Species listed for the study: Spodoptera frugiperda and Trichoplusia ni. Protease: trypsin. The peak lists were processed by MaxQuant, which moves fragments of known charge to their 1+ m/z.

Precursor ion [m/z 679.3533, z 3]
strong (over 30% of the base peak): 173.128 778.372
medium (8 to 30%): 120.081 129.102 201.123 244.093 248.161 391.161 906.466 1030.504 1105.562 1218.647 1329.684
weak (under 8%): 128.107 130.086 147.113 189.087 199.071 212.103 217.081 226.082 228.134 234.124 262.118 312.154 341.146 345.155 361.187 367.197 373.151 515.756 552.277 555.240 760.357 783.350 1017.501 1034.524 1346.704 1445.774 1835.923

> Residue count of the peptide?
A total of 18 residues.

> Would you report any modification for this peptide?
None to report.

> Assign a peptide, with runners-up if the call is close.
TVENFVQLAQKPEGQGYK (confidence 0.99)

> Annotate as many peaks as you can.
y1	147.113
y3	367.197
y5	552.277
y7	778.372
y8	906.466
y9	1034.524
y10	1105.562
y11	1218.647
y12	1346.704
y13	1445.774
y16	1835.923
b2	201.123
y1-H2O	129.102
y1-NH3	130.086
y7-H2O	760.357
y9-NH3	1017.501
y12-NH3	1329.684
b3-H2O	312.154
a2	173.128
internal EN-H2O	226.082
internal VQ	228.134
internal NF-CO	234.124
internal EN	244.093
internal NF	262.118
internal NFV	361.187
internal ENF-H2O	373.151
internal ENF	391.161
immonium F	120.081

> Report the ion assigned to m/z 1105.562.
m/z 1105.562 is y10: the last 10 residues (AQKPEGQGYK), charge 1+.